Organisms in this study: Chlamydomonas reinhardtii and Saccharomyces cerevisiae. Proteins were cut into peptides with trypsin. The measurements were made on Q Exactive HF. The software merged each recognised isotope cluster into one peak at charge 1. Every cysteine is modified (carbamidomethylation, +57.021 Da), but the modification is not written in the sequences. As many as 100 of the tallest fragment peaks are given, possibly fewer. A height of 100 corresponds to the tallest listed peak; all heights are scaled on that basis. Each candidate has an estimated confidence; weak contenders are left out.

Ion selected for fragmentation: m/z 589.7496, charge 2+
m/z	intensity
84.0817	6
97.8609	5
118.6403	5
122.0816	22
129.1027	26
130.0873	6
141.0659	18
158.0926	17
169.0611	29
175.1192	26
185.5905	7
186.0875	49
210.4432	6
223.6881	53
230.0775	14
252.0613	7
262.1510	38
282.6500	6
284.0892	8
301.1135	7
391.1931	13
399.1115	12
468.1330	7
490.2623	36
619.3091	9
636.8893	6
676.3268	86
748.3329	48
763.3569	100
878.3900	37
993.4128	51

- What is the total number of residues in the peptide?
  11 residues.

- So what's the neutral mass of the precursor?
  The neutral mass is 1177.485 Da, from (m/z − 1.00728) × 2.

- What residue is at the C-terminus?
  R, arginine.

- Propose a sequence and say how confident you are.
  #1 ANDDSGEVESR (almost certain, 99%)

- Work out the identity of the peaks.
  158.0926 [a2], 169.0611 [b2-NH3], 175.1192 [y1], 186.0875 [b2], 230.0775 [int(ND)], 262.1510 [y2], 284.0892 [b3-NH3], 301.1135 [b3], 391.1931 [y3], 399.1115 [b4-NH3], 490.2623 [y4], 619.3091 [y5], 676.3268 [y6], 763.3569 [y7], 878.3900 [y8], 993.4128 [y9]

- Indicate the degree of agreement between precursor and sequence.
  The calculated m/z comes out at 589.7496, for an error of -0.1 ppm.

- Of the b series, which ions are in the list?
  b2 and b3.